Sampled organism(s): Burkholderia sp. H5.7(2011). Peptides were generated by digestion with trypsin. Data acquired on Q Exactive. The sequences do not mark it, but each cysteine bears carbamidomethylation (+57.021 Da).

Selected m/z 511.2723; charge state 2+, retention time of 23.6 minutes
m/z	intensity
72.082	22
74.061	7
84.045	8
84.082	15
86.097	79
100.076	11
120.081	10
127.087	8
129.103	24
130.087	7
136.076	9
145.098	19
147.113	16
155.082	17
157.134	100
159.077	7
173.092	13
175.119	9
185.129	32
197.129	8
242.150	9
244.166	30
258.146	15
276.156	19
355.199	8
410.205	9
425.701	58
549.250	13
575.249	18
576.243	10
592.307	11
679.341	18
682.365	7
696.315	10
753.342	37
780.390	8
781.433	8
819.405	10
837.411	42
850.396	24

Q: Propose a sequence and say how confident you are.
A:
* ALGTSGYQPK - 0.99

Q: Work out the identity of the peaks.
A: 157.134 -> a2, 86.097 -> imm(L/I), 837.411 -> y8, 185.129 -> b2, 244.166 -> y2, 129.103 -> y1-H2O, 679.341 -> y6, 147.113 -> y1, 84.082 -> imm(K-NH3), 592.307 -> y5, 819.405 -> y8-H2O, 136.076 -> imm(Y), 242.150 -> b3, 410.205 -> y8-H2O^2, 780.390 -> y7, 355.199 -> y3-NH3, 84.045 -> imm(Q-NH3), 159.077 -> int. GT, 74.061 -> imm(T), 130.087 -> y1-NH3

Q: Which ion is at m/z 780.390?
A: What appears at m/z 780.390 is y7, namely the last 7 residues (TSGYQPK), charge 1+.

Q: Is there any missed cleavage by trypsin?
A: Zero.